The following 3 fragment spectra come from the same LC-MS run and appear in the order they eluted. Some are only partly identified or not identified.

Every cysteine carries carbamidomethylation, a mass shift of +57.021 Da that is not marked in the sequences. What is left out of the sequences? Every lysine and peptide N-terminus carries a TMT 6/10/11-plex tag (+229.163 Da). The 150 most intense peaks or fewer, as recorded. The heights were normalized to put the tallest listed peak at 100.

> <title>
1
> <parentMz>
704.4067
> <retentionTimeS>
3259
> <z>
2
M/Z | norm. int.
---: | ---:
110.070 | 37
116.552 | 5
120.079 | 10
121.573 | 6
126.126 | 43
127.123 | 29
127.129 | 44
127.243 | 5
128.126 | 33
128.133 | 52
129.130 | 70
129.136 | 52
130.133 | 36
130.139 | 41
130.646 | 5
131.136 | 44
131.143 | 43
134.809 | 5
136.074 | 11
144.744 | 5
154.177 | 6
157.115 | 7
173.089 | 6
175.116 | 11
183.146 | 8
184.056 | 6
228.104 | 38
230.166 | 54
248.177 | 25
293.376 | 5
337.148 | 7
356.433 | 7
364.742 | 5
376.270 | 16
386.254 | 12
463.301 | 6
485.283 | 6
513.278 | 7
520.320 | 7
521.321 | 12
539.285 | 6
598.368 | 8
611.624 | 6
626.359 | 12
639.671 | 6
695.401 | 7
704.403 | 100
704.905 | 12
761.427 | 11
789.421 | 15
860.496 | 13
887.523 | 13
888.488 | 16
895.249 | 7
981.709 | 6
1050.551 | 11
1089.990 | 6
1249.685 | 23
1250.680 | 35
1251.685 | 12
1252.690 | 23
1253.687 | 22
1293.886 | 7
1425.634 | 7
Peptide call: unassigned

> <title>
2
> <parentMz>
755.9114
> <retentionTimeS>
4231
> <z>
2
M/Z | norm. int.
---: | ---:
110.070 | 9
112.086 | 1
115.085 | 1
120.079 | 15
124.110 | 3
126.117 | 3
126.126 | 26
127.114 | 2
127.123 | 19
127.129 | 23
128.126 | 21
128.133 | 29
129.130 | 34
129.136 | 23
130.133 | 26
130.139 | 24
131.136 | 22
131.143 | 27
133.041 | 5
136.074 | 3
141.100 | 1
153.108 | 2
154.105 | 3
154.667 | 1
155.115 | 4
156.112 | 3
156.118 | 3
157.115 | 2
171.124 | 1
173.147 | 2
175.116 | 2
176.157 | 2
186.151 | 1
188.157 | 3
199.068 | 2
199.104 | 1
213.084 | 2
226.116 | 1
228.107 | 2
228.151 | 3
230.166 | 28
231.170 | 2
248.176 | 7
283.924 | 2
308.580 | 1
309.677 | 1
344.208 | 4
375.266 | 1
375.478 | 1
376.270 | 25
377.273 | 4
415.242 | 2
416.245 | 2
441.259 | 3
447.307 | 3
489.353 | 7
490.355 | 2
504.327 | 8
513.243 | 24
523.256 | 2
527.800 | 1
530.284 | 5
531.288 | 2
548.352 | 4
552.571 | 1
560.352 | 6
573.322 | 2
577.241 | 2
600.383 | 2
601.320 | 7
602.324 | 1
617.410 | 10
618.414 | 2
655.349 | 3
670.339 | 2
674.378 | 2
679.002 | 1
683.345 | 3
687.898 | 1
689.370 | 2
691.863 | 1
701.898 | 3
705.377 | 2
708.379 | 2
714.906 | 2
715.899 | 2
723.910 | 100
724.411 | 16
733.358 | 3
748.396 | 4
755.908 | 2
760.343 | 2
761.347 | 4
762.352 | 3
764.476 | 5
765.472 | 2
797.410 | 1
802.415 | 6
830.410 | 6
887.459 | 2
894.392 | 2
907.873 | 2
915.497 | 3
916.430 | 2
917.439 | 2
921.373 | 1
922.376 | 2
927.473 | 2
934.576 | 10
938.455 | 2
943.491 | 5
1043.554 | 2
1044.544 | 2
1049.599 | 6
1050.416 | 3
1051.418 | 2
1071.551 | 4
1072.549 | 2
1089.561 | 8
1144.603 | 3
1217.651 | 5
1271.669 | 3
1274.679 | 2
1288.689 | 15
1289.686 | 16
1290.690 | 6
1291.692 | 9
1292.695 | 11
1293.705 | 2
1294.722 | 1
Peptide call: no confident match

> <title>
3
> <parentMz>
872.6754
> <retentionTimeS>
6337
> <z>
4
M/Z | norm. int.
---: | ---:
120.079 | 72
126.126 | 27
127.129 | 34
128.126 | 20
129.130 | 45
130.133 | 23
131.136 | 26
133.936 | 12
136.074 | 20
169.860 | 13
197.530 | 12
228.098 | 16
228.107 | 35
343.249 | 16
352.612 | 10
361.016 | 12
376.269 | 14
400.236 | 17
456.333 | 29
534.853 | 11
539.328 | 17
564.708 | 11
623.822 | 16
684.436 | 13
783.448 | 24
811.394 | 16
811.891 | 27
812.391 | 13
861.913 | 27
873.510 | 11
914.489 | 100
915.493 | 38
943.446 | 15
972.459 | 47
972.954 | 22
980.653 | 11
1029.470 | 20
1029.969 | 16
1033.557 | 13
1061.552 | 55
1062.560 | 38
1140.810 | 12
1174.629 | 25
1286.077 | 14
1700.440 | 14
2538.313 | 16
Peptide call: no confident match

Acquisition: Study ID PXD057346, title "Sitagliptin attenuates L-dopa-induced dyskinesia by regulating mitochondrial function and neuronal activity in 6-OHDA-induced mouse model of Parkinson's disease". The biological source of the sample is Mus musculus. Sample conditions: run type: fraction series; material: striatum; mixed conditions: vehicle + L-dopa and sitagliptin + L-dopa; fraction: fraction 05. Digestion of the proteins employed trypsin. Instrument: Orbitrap Exploris 240, HCD.